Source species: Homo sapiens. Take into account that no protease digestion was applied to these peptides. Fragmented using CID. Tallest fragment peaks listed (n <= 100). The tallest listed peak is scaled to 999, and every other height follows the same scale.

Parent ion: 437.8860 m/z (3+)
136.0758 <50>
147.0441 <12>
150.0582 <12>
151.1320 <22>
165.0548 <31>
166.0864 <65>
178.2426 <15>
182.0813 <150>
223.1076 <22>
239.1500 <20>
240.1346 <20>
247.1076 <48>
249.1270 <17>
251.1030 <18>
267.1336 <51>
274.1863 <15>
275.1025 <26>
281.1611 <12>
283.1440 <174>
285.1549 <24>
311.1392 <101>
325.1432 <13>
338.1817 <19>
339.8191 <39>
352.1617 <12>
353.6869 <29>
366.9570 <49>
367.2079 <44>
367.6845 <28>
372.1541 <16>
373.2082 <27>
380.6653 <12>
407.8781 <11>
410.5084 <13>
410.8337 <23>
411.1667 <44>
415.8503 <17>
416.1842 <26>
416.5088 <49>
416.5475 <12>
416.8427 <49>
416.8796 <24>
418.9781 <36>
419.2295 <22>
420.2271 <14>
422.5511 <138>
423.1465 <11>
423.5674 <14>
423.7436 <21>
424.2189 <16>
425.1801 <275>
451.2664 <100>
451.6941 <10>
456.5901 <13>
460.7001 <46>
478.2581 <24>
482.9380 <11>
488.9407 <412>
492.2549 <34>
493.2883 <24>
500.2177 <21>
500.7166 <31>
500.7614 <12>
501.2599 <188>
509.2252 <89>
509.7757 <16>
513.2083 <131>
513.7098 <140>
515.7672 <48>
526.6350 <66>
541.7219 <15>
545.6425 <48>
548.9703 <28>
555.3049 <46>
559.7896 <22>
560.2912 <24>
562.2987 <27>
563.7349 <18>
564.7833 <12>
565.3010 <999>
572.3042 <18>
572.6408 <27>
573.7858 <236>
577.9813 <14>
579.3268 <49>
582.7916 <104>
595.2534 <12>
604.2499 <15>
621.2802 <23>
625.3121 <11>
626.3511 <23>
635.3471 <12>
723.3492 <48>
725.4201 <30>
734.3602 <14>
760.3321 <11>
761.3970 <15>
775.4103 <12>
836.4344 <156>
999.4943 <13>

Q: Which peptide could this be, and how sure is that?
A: FYLKMKGDYF
Match confidence: almost certain

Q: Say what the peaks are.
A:
mz,ion
136.08,imm Y
166.09,y1
283.14,a2
311.14,b2
372.15,y6-NH3 2+
424.22,b3
492.25,b8 2+
501.26,y8 2+
564.78,b9-H2O 2+
573.79,b9 2+
582.79,y9 2+
760.33,y6

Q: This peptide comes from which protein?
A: 14-3-3 protein beta/alpha (YWHAB, P31946), residues 119 to 128; the same sequence is also encoded elsewhere (other genes: 1).